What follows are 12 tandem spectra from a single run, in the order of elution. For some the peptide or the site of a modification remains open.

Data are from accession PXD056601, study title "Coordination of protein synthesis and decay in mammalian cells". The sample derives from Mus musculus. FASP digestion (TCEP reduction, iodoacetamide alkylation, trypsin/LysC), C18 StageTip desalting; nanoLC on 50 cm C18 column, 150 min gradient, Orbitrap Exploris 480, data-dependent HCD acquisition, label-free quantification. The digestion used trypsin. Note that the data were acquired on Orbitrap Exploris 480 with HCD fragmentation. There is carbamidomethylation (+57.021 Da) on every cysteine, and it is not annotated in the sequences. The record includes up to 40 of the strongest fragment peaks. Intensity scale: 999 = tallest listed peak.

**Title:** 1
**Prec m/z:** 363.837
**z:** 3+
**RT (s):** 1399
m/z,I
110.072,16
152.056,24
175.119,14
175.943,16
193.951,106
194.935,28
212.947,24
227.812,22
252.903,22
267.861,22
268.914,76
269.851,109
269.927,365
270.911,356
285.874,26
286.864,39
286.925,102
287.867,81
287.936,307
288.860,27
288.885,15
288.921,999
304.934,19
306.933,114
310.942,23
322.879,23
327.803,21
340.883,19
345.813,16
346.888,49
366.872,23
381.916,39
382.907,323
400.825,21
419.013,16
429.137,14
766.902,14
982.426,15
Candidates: unassigned

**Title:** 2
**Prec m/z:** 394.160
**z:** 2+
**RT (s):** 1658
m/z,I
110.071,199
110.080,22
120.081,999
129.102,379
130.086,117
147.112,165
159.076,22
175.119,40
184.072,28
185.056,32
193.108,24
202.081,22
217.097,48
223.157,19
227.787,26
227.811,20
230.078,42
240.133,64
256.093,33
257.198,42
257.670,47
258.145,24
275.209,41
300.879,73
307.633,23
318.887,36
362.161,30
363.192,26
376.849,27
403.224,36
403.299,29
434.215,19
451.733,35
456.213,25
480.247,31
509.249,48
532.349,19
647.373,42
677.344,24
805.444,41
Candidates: not identified

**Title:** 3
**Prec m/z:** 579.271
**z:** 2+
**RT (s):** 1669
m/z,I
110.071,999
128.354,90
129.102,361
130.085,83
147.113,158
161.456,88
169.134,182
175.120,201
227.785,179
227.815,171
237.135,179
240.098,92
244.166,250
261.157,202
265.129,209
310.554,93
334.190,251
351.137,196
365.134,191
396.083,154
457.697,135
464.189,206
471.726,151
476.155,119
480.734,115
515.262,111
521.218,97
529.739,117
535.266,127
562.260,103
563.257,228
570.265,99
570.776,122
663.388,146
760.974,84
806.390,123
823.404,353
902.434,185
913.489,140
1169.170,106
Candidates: not identified

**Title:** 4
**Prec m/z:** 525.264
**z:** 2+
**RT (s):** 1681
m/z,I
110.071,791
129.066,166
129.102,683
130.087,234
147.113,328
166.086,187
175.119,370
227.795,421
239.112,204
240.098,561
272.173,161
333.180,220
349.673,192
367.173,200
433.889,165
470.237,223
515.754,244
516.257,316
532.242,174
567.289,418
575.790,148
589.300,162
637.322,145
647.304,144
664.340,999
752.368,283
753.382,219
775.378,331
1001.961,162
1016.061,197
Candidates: no peptide assigned

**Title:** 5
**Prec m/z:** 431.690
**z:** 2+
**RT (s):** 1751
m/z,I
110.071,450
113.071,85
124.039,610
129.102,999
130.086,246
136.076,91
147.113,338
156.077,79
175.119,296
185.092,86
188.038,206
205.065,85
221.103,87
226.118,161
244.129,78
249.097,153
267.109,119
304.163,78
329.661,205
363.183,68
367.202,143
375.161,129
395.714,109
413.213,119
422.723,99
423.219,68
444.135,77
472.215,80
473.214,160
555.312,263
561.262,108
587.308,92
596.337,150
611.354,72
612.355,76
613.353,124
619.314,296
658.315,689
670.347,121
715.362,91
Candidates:
1) GM[+15.9949]PQEER, probability 65%
Ion assignments: 175.12 = y1 | 205.07 = b2 | 304.16 = y2 | 329.66 = y5^2+ | 561.26 = y4 | 658.32 = y5

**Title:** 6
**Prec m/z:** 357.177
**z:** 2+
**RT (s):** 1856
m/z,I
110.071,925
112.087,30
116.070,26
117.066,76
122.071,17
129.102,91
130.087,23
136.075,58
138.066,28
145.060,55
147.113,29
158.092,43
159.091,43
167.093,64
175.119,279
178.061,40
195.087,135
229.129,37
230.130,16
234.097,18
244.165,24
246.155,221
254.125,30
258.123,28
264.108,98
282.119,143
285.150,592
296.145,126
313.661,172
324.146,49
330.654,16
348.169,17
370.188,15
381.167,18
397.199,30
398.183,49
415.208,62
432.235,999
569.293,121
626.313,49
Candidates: no peptide assigned

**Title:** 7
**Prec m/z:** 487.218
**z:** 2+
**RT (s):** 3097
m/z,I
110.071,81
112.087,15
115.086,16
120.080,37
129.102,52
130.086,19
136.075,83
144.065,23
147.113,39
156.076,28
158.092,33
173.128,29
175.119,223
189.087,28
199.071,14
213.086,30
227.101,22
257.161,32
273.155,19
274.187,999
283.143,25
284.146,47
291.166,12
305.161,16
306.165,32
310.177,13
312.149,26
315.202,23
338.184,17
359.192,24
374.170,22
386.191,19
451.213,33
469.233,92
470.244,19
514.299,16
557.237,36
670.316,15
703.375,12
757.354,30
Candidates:
1) DTSISCYK, probability 90%
Explained intensity: 14%
Bond coverage: 5 of 7
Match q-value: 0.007
Order not shown by the fragments: D1-T2, S5-C6
Ion assignments: 129.10 = y1-H2O | 130.09 = y1-NH3 | 136.08 = immonium Y | 147.11 = y1 | 189.09 = a2 | 199.07 = b2-H2O | 310.18 = y2 | 557.24 = y4 | 670.32 = y5 | 757.35 = y6

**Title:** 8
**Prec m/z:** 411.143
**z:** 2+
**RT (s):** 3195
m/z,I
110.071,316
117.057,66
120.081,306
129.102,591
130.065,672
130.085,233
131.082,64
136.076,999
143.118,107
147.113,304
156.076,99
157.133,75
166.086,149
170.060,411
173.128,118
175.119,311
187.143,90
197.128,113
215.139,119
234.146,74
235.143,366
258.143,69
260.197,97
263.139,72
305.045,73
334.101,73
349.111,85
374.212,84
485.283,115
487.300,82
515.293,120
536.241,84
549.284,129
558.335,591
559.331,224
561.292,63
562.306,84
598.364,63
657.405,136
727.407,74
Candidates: no reliable match

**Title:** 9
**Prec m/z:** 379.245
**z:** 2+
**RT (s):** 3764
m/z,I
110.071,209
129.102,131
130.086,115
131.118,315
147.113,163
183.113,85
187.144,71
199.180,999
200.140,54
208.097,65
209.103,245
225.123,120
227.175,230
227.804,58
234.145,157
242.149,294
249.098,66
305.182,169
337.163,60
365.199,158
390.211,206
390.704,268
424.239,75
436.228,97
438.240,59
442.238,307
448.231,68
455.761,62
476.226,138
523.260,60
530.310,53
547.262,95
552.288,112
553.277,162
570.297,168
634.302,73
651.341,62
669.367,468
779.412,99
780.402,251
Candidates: no reliable match

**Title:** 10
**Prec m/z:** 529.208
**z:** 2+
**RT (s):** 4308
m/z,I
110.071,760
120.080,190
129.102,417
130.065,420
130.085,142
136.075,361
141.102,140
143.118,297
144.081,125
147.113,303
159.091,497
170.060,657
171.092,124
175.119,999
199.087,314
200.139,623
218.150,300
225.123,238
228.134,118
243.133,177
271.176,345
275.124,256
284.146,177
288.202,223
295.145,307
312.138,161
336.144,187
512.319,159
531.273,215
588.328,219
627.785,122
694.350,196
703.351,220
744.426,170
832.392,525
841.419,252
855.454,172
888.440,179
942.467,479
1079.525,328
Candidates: none found

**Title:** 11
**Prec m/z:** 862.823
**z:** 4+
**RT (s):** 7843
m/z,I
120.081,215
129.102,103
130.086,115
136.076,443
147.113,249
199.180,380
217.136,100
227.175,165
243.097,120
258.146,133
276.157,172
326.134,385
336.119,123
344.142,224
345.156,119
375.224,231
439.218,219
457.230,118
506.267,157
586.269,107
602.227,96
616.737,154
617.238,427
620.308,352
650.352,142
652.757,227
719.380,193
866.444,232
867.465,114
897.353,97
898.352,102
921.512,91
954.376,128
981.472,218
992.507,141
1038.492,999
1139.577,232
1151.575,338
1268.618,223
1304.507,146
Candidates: not identified

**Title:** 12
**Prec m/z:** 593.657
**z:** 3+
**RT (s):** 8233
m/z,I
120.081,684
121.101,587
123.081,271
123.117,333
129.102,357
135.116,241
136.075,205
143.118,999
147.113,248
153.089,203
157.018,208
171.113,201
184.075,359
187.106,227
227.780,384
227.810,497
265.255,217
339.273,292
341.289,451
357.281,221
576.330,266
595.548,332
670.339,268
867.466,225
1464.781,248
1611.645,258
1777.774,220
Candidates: no reliable match